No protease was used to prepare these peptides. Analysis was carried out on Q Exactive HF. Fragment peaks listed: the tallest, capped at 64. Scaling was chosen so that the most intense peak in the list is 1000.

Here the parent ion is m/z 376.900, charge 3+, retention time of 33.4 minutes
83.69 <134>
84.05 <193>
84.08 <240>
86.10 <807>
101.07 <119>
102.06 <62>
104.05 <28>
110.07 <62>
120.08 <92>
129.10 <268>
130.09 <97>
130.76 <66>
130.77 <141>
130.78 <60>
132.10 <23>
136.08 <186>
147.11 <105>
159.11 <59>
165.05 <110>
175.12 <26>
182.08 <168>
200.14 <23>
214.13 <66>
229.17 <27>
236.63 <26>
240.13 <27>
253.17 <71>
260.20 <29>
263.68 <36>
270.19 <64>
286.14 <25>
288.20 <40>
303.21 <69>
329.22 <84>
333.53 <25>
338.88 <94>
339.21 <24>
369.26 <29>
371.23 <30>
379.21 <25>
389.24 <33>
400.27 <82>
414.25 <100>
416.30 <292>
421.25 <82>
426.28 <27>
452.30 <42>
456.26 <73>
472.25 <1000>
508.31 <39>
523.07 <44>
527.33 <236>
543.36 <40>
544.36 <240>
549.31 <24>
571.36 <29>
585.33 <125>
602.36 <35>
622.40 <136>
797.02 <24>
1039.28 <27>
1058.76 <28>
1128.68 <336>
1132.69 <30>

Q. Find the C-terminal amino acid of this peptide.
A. It is leucine or isoleucine (L/I).

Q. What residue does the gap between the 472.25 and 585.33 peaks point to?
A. Peak-to-peak difference 113.08; matches leucine or isoleucine (L/I), residue mass 113.08.

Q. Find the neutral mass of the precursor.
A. 1127.678 Da [(m/z − 1.00728) × 3].

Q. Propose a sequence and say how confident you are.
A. LRSDIQKRL (confidence 0.99)

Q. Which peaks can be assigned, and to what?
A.
- b4, 472.25
- imm(L/I), 86.10
- prec, 1128.68
- y3, 416.30
- imm(K-NH3), 84.08
- y4, 544.36
- y4-NH3, 527.33
- imm(Q-NH3), 84.05
- b5, 585.33
- imm(Q), 101.07
- y5^2, 329.22
- b7^2, 421.25
- b2-NH3, 253.17
- b2, 270.19
- y2, 288.20
- y8^2, 508.31
- prec-NH3^3, 371.23
- b4^2, 236.63
- y8^3, 339.21
- y3-NH3^2, 200.14
- y1, 132.10